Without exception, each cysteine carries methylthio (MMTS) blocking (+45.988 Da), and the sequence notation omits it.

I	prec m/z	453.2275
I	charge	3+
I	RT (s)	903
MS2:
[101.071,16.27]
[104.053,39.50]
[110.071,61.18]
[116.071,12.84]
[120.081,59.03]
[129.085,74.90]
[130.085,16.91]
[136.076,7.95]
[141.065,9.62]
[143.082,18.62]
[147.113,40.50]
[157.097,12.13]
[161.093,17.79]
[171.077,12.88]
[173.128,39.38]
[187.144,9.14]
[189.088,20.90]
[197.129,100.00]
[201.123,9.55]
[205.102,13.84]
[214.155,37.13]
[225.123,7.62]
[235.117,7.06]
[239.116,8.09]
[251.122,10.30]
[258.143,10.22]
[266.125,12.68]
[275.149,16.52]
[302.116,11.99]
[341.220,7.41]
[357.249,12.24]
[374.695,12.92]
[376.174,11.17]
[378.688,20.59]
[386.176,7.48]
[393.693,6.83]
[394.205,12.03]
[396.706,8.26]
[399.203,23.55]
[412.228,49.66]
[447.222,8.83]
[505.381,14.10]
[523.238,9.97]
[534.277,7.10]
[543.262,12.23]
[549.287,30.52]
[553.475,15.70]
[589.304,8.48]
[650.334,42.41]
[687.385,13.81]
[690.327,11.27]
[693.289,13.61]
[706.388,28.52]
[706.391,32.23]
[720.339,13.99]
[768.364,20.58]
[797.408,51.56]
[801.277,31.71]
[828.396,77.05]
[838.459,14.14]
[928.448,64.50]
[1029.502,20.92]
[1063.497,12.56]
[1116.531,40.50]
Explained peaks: y1 +K = 147.113 | y3 +HQ = 412.228 | y4 +H = 549.287 | y4++ = 275.149 | y5 +T = 650.334 | y6 +F = 797.408 | y6++ = 399.203 | y7 +M = 928.448 | y8 +T = 1029.502 | y9 +S = 1116.531 | y1-NH3 = 130.085 | y2-NH3 = 258.143 | b2-NH3 = 225.123 | b5-H2O = 543.262 | b6-H2O = 690.327 | a1 = 101.071 | a2 = 214.155 | precursor-H2O+++ = 447.222 | internal-ST-CO = 161.093 | internal-ST-H2O = 171.077 | internal-IS-CO = 173.128 | internal-ST = 189.088 | internal-IS = 201.123 | internal-TH = 239.116 | internal-HQ = 266.125 | internal-THH = 376.174 | internal-FTHH = 523.238 | imm. M = 104.053 | imm. H = 110.071 | imm. F = 120.081
Suggested sequence: QISTMFTHHQK
Reliability: 99%
Modified residues: none
Elemental formula: C59H92N18O17S
Monoisotopic mass: 1356.6609 Da
Precursor mass error: -0.1 ppm
Backbone bonds with an ion: 8 of 10
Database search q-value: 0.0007
Precursor neutral mass: 1356.661 Da

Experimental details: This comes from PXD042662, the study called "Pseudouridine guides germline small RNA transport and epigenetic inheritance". Taxonomy: Arabidopsis thaliana. Recorded for this sample: extract: anti-GFP immunoprecipitation. The protein sample was treated with trypsin for digestion. Instrument of acquisition: Orbitrap Exploris 480.